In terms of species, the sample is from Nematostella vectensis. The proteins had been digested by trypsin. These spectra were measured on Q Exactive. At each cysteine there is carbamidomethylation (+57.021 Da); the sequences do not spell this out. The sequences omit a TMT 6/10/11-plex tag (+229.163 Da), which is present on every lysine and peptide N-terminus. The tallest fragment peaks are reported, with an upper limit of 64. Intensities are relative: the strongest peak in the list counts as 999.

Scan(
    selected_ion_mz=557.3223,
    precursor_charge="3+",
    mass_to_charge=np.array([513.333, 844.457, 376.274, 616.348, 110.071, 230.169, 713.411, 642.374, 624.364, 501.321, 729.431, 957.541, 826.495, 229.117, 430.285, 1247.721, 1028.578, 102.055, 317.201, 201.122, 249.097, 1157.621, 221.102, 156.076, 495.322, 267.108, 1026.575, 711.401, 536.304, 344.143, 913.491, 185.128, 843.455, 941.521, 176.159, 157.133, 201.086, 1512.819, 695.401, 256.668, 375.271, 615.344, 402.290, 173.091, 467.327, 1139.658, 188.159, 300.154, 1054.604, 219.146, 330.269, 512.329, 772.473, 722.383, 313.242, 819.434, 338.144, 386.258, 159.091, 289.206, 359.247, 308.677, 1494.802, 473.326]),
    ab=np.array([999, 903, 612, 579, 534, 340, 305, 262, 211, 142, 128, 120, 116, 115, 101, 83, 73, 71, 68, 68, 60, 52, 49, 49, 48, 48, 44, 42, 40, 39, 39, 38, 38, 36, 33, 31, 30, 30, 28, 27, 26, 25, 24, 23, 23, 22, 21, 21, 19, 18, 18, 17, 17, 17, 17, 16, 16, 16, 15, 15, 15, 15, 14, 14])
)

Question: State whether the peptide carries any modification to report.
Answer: Nope.

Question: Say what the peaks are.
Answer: 376.274 y1; 513.333 y2; 642.374 y3; 713.411 y4; 826.495 y5; 941.521 y6; 1054.604 y7; 317.201 b1; 430.285 b2; 501.321 b3; 616.348 b4; 729.431 b5; 844.457 b6; 957.541 b7; 1028.578 b8; 1157.621 b9; 359.247 y1-NH3; 495.322 y2-H2O; 624.364 y3-H2O; 695.401 y4-H2O; 289.206 a1; 402.290 a2; 473.326 a3; 157.133 internal LA-CO; 173.091 internal AE-CO; 185.128 internal LA; 201.086 internal AE; 201.122 internal DL-CO; 229.117 internal DL; 249.097 internal EH-H2O; 267.108 internal EH; 300.154 internal LAD; 338.144 internal AEH; 344.143 internal DLD; 102.055 imm. E; 110.071 imm. H; 230.169 intact tag

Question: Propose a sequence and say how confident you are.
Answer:
1. SLADLDLAEHK 99%

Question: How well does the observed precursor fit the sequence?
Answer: Against the calculated m/z of 557.3224, the error is -0.1 ppm.

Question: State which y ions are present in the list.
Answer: y1, y2, y3, y4, y5, y6 and y7.